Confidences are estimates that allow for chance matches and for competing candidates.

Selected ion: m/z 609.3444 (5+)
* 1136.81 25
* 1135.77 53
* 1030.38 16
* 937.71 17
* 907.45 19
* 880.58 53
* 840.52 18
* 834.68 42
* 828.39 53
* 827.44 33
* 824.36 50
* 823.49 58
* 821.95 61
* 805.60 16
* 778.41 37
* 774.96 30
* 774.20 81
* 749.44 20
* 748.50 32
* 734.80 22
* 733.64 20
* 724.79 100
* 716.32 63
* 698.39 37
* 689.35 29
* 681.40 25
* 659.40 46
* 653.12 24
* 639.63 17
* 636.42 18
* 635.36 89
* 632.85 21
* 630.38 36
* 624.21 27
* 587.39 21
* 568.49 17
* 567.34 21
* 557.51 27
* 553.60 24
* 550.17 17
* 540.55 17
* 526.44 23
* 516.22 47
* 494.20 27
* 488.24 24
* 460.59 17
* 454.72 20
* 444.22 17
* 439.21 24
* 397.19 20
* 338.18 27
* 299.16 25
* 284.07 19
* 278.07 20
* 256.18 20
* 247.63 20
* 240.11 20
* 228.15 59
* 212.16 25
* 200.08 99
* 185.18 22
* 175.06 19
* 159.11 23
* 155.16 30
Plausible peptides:
- NIIANPNC[+57.0215]STAQLVVALKPLHEAATIKR (prob. 0.99)
Mods: carbamidomethylation on C8 | Elemental formula: C133H228N40O39S | Calculated monoisotopic mass: 3041.6808 Da | Matched intensity: 28% | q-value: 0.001
Annotated peaks: 175.06: y1 +R, 659.40: y6, 1135.77: y10, 774.20: y14²⁺, 823.49: y15²⁺ +V, 587.39: y16³⁺ +L, 1030.38: y19²⁺ +TAQ, 716.32: y20³⁺ +S, 228.15: b2 +NI, 526.44: b5 +IAN, 907.45: y8-H2O, 200.08: a2, 1136.81: y10+i

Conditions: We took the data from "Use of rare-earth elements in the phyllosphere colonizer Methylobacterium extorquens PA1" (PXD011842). This one is from Methylorubrum extorquens PA1. The sample: strain: PA1; material: bacterial cells. enzyme=trypsin. The measurements used Orbitrap Fusion as the mass spectrometer and HCD for fragmentation. Fragment tolerance: 0.5 m/z.